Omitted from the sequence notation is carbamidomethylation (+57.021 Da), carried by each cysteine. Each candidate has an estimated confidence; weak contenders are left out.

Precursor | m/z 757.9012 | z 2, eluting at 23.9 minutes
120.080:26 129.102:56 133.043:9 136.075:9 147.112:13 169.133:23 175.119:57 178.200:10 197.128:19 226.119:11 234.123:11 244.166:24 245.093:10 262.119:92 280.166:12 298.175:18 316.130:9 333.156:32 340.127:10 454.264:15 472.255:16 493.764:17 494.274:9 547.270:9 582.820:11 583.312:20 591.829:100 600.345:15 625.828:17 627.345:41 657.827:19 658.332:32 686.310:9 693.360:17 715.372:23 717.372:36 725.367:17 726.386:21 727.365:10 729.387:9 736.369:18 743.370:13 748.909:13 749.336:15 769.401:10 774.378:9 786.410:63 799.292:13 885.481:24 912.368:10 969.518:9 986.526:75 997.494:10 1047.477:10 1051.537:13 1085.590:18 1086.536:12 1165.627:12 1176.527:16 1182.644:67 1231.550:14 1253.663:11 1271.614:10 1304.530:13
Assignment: FNAPVTVADKNNPK (99%)
Mods: none; Mass error: -0.7 ppm; Bonds covered: 11 of 13
Ion assignments: y11^2+ 591.829, b2 262.119, y9 986.526, y11 1182.644, y7 786.410, y1-H2O 129.102, y12^2+ 627.345, b3 333.156, imm. F 120.080, y8 885.481, y2 244.166, internal-PV-CO 169.133, y6 715.372, y5-NH3 583.312, internal-PV 197.128, y10 1085.590, internal-PVT 298.175, y9^2+ 493.764, y4 472.255, y5 600.345, y1 147.112, internal-PVT-H2O 280.166, y11-NH3 1165.627, a2 234.123, y11-H2O^2+ 582.820, b2-NH3 245.093, b7 729.387, b3-NH3 316.130

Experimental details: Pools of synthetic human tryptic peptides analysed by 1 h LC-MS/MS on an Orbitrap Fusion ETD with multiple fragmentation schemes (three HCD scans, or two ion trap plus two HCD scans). Sample conditions: run type: standard. Fragmentation: HCD. Source: synthetic peptides.